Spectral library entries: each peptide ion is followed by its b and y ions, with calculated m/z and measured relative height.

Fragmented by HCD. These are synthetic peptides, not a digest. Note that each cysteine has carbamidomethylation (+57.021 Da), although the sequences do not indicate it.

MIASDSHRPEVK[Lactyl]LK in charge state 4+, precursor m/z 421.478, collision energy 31
BEGIN PEAKS
130.602 (rel. 1) y2^2
147.113 (rel. 36) y1
230.146 (rel. 1) y5^3
245.132 (rel. 14) b2
260.197 (rel. 15) y2
316.169 (rel. 1) b3
360.217 (rel. 12) y8^3
389.228 (rel. 33) y9^3
393.242 (rel. 9) y6^2
427.570 (rel. 10) y10^3
456.581 (rel. 39) y11^3
460.313 (rel. 11) y3
471.293 (rel. 9) y7^2
480.260 (rel. 68) y12^3
517.954 (rel. 14) y13^3
539.822 (rel. 31) y8^2
559.381 (rel. 7) y4
583.338 (rel. 59) y9^2
640.852 (rel. 52) y10^2
684.367 (rel. 100) y11^2
688.424 (rel. 1) y5
719.886 (rel. 77) y12^2
785.477 (rel. 10) y6
941.578 (rel. 2) y7
1165.669 (rel. 1) y9
1280.696 (rel. 1) y10
END PEAKS

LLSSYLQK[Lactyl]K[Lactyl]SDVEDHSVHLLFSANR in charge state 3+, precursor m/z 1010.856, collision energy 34
BEGIN PEAKS
175.119 (rel. 100) y1
227.175 (rel. 70) b2
314.207 (rel. 28) b3
401.239 (rel. 28) b4
447.231 (rel. 47) y4
564.303 (rel. 14) b5
594.299 (rel. 70) y5
640.847 (rel. 27) y11^2
698.360 (rel. 23) y12^2
707.383 (rel. 64) y6
812.416 (rel. 22) y14^2
820.468 (rel. 61) y7
913.445 (rel. 66) y16^2
957.526 (rel. 83) y8
1013.503 (rel. 89) y17^2
1056.595 (rel. 40) y9
1113.561 (rel. 63) y18^2
1143.627 (rel. 64) y10
1177.590 (rel. 19) y19^2
1234.132 (rel. 50) y20^2
1280.686 (rel. 76) y11
1395.713 (rel. 39) y12
1402.696 (rel. 21) y23^2
1524.755 (rel. 42) y13
1623.824 (rel. 17) y14
1825.883 (rel. 23) y16
END PEAKS

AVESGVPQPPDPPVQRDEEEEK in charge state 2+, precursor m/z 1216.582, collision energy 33
BEGIN PEAKS
171.113 (rel. 5) b2
444.209 (rel. 15) b5
543.277 (rel. 6) b6
640.330 (rel. 5) b7
678.326 (rel. 22) y11^2
832.892 (rel. 37) y14^2
1355.644 (rel. 100) y11
1664.776 (rel. 9) y14
1889.888 (rel. 6) y16
END PEAKS

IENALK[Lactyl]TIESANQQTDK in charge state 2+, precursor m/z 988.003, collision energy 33
BEGIN PEAKS
147.113 (rel. 18) y1
243.134 (rel. 34) b2
262.140 (rel. 8) y2
357.177 (rel. 48) b3
363.187 (rel. 17) y3
428.214 (rel. 57) b4
491.246 (rel. 17) y4
541.298 (rel. 15) b5
619.305 (rel. 14) y5
733.348 (rel. 28) y6
741.414 (rel. 11) b6
804.385 (rel. 22) y7
891.417 (rel. 58) y8
1020.459 (rel. 69) y9
1133.543 (rel. 47) y10
1234.591 (rel. 100) y11
1434.707 (rel. 54) y12
1547.791 (rel. 18) y13
1618.828 (rel. 5) y14
1732.871 (rel. 3) y15
END PEAKS

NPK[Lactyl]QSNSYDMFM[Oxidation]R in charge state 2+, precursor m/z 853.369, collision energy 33
BEGIN PEAKS
175.119 (rel. 33) y1
212.103 (rel. 13) b2
322.154 (rel. 7) y2
412.219 (rel. 79) b3
469.223 (rel. 10) y3
540.278 (rel. 15) b4
600.263 (rel. 37) y4
627.310 (rel. 9) b5
715.290 (rel. 23) y5
747.821 (rel. 5) y11^2
796.348 (rel. 33) y12^2
828.385 (rel. 4) b7
878.354 (rel. 18) y6
965.386 (rel. 27) y7
1079.428 (rel. 29) y8
1106.475 (rel. 4) b9
1166.460 (rel. 100) y9
1294.519 (rel. 66) y10
1494.635 (rel. 15) y11
END PEAKS

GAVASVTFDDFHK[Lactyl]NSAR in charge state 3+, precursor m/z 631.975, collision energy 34
BEGIN PEAKS
129.066 (rel. 15) b2
175.119 (rel. 38) y1
228.134 (rel. 84) b3
246.156 (rel. 12) y2
299.171 (rel. 14) b4
333.188 (rel. 17) y3
386.203 (rel. 7) b5
392.707 (rel. 25) y6^2
447.231 (rel. 48) y4
466.241 (rel. 22) y7^2
485.272 (rel. 2) b6
523.754 (rel. 18) y8^2
581.268 (rel. 29) y9^2
647.347 (rel. 67) y5
654.802 (rel. 50) y10^2
705.326 (rel. 100) y11^2
754.860 (rel. 22) y12^2
784.406 (rel. 77) y6
798.376 (rel. 36) y13^2
824.884 (rel. 10) b15^2
833.895 (rel. 23) y14^2
931.474 (rel. 50) y7
1046.501 (rel. 48) y8
1161.528 (rel. 71) y9
1308.597 (rel. 50) y10
1409.644 (rel. 44) y11
1508.713 (rel. 1) y12
END PEAKS

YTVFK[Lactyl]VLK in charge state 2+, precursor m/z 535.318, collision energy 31
BEGIN PEAKS
147.113 (rel. 41) y1
260.197 (rel. 19) y2
265.118 (rel. 53) b2
353.729 (rel. 4) y5^2
356.189 (rel. 1) b5^2
359.265 (rel. 21) y3
364.187 (rel. 2) b3
403.263 (rel. 4) y6^2
453.787 (rel. 1) y7^2
511.255 (rel. 1) b4
559.381 (rel. 35) y4
706.450 (rel. 90) y5
711.371 (rel. 5) b5
805.518 (rel. 100) y6
810.440 (rel. 3) b6
906.566 (rel. 52) y7
923.524 (rel. 1) b7
END PEAKS

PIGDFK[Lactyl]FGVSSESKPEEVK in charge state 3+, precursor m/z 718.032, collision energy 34
BEGIN PEAKS
147.113 (rel. 50) y1
211.144 (rel. 41) b2
246.181 (rel. 33) y2
268.166 (rel. 11) b3
365.692 (rel. 11) b6^2
383.193 (rel. 24) b4
467.737 (rel. 8) b8^2
560.280 (rel. 7) y10^2
560.787 (rel. 10) b10^2
601.319 (rel. 100) y5
711.859 (rel. 11) y13^2
729.414 (rel. 8) y6
730.377 (rel. 28) b6
811.917 (rel. 6) y14^2
816.446 (rel. 26) y7
877.445 (rel. 9) b7
885.451 (rel. 12) y15^2
934.467 (rel. 14) b8
945.489 (rel. 10) y8
971.476 (rel. 27) y17^2
1028.018 (rel. 9) y18^2
1032.521 (rel. 27) y9
1033.535 (rel. 25) b9
1119.553 (rel. 67) y10
1120.567 (rel. 43) b10
1218.621 (rel. 9) y11
1275.643 (rel. 42) y12
1422.711 (rel. 36) y13
END PEAKS

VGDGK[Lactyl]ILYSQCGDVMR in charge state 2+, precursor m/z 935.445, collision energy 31
BEGIN PEAKS
175.119 (rel. 72) y1
272.124 (rel. 12) b3
306.159 (rel. 14) y2
329.146 (rel. 14) b4
405.228 (rel. 40) y3
520.255 (rel. 9) y4
529.262 (rel. 100) b5
577.276 (rel. 22) y5
642.346 (rel. 62) b6
675.822 (rel. 3) b12^2
755.430 (rel. 8) b7
771.376 (rel. 4) y12^2
799.887 (rel. 5) y13^2
1770.815 (rel. 7) y15
END PEAKS

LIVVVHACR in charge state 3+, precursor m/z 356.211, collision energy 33
BEGIN PEAKS
175.119 (rel. 23) y1
227.175 (rel. 7) b2
272.126 (rel. 100) y4^2
321.661 (rel. 27) y5^2
335.150 (rel. 14) y2
371.195 (rel. 6) y6^2
406.187 (rel. 73) y3
420.729 (rel. 3) y7^2
543.246 (rel. 86) y4
642.314 (rel. 80) y5
741.382 (rel. 37) y6
840.451 (rel. 4) y7
END PEAKS

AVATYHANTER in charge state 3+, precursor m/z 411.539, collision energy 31
BEGIN PEAKS
171.113 (rel. 36) b2
175.119 (rel. 41) y1
242.150 (rel. 4) b3
304.162 (rel. 2) y2
364.178 (rel. 70) y6^2
405.209 (rel. 6) y3
445.709 (rel. 26) y7^2
496.233 (rel. 21) y8^2
519.252 (rel. 19) y4
531.752 (rel. 100) y9^2
581.286 (rel. 9) y10^2
590.289 (rel. 57) y5
727.348 (rel. 44) y6
890.411 (rel. 7) y7
991.459 (rel. 1) y8
END PEAKS

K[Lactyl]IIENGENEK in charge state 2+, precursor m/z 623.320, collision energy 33
BEGIN PEAKS
147.113 (rel. 8) y1
276.155 (rel. 2) y2
314.207 (rel. 28) b2
390.198 (rel. 12) y3
427.292 (rel. 8) b3
519.241 (rel. 3) y4
550.267 (rel. 1) b9^2
556.334 (rel. 2) b4
576.262 (rel. 12) y5
690.305 (rel. 23) y6
727.398 (rel. 1) b6
819.348 (rel. 33) y7
856.441 (rel. 1) b7
932.432 (rel. 100) y8
970.484 (rel. 1) b8
1045.516 (rel. 15) y9
END PEAKS

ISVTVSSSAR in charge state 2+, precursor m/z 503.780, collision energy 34
BEGIN PEAKS
175.119 (rel. 54) y1
201.123 (rel. 60) b2
246.156 (rel. 5) y2
300.192 (rel. 4) b3
333.188 (rel. 16) y3
401.239 (rel. 4) b4
420.220 (rel. 17) y4
507.252 (rel. 54) y5
606.321 (rel. 49) y6
707.368 (rel. 100) y7
806.437 (rel. 43) y8
893.469 (rel. 61) y9
END PEAKS

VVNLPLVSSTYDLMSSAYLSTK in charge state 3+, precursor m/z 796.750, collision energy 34
BEGIN PEAKS
147.113 (rel. 57) y1
199.144 (rel. 32) b2
248.160 (rel. 25) y2
313.187 (rel. 67) b3
335.193 (rel. 26) y3
385.208 (rel. 100) y7^2
426.271 (rel. 15) b4
448.277 (rel. 30) y4
735.476 (rel. 19) b7
769.409 (rel. 25) y7
827.387 (rel. 82) y15^2
856.441 (rel. 69) y8
987.482 (rel. 43) y9
1100.566 (rel. 17) y10
END PEAKS